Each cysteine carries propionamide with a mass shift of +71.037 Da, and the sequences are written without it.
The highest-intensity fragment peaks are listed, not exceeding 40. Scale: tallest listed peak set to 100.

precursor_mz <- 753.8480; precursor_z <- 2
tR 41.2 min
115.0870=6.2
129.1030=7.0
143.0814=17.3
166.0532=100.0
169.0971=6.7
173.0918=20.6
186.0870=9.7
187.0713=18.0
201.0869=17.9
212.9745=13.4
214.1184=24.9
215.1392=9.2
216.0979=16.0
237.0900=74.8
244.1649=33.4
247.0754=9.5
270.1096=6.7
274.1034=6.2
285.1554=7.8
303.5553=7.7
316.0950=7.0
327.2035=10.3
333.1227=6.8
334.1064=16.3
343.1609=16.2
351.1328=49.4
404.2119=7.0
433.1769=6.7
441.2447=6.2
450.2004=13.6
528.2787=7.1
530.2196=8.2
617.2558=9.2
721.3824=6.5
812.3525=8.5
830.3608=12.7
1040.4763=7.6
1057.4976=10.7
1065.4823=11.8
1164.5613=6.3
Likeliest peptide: DASQQSNVNLVNAM(+15.99)
ID confidence: 99%
Next best: n/a
Calculated monoisotopic mass: 1505.6780 Da
Bond coverage: 9 of 13
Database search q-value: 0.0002
Protein's organism: Bos taurus
Observed mass: 1505.681 Da
Residues the ladder does not order: D1-A2, N7-V8, N9-L10
Labelled peaks: {"y1": 166.0532, "y2-CH4SO": 173.0918, "int(NA)": 186.0870, "b2": 187.0713, "int(NV)": 214.1184, "int(SQ)": 216.0979, "y2": 237.0900, "b3": 274.1034, "int(VNA)": 285.1554, "int(VNL)": 327.2035, "y3-H2O": 333.1227, "y3-NH3": 334.1064, "y3": 351.1328, "y4-NH3": 433.1769, "int(NVNL)": 441.2447, "y4": 450.2004, "b5": 530.2196, "b6": 617.2558, "b8-H2O": 812.3525, "b8": 830.3608, "b10": 1057.4976}

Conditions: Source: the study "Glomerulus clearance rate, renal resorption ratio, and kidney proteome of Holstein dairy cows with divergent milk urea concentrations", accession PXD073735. organism=Bos taurus. Sample conditions: strain: German Holstein; material: kidney cortex and medulla; medium: total mixed ration, 15% crude protein. The enzyme used for digestion was trypsin. Measured on Q Exactive HF.